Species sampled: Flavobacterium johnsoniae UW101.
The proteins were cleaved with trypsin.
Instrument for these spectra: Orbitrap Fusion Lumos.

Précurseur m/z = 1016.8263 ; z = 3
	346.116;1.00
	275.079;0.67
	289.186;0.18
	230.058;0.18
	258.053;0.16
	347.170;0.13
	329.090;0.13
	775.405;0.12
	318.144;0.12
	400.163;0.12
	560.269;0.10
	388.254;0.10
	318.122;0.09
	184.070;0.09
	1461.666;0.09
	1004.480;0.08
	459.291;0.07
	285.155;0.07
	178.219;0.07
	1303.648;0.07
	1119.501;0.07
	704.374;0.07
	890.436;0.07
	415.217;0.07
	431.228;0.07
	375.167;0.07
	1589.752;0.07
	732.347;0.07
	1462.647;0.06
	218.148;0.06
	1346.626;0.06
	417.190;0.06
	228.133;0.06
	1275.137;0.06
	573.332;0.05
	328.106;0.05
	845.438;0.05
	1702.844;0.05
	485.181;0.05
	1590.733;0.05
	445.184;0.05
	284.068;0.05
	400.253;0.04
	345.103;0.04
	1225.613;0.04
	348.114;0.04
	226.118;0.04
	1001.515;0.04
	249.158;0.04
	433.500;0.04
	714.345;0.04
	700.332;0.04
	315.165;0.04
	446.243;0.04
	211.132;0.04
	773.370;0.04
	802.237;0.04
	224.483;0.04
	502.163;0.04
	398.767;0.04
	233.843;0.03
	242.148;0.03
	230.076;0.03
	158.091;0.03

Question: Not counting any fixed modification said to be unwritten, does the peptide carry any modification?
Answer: Yes. Modification list: carbamidomethylation on C1 and deamidation on N19.

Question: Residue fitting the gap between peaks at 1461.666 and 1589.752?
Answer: The distance between the peaks is 128.086, which fits the residue mass of lysine (K), 128.095.

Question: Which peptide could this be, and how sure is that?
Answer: C(+57.02)NAVGPGYIETALLKDNLN(+0.98)NDAMNAVAAK (confidence 0.90)

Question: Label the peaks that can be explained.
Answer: y2 = 218.148; int. NL = 228.133; int. DN = 230.076; int. AVA = 242.148; b2-NH3 = 258.053; b2 = 275.079; int. NAV = 285.155; y3 = 289.186; a3 = 318.122; int. PGY = 318.144; b3-H2O = 328.106; b3-NH3 = 329.090; int. N(+0.98)ND = 345.103; b3 = 346.116; int. GPGY = 375.167; y4 = 388.254; int. IETA = 415.217; a4 = 417.190; int. PGYI = 431.228; b4 = 445.184; y5 = 459.291; b5-NH3 = 485.181; int. PGYIE = 560.269; y6 = 573.332; y7 = 704.374; y8 = 775.405; y9 = 890.436; y10 = 1004.480; y11 = 1119.501; y23^2 = 1225.613; b13 = 1346.626; y14 = 1461.666; y15 = 1589.752; b16 = 1702.844

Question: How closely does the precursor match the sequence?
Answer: The computed m/z is 1016.8304; the error is therefore -4.0 ppm.

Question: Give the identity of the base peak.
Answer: Ion b3 is the peak at m/z 346.116: the first 3 residues (CNA), charge 1+.